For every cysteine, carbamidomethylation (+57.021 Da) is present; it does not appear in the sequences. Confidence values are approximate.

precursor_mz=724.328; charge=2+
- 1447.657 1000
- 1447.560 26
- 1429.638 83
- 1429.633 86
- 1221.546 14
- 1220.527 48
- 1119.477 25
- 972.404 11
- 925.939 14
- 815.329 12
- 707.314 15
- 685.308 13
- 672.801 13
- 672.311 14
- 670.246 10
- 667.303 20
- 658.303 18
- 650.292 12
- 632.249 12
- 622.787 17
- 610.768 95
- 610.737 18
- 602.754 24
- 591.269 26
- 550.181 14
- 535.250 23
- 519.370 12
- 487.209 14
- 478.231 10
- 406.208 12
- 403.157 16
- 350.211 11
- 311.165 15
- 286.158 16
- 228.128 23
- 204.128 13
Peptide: NITFDANHEMAGK (very strong, 99%)
Modifications: none; Share of listed intensity explained: 72%; Backbone bonds with an ion: 8 of 12; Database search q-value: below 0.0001
Peak labels: 406.208 is y4; 535.250 is y5; 672.311 is y6; 972.404 is y9; 1119.477 is y10; 1220.527 is y11; 610.768 is y11^2; 667.303 is y12^2; 591.269 is b5; 658.303 is y12-18^2; 311.165 is b3-18; 1447.657 is precursor

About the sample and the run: Peptides were produced with trypsin as the protease.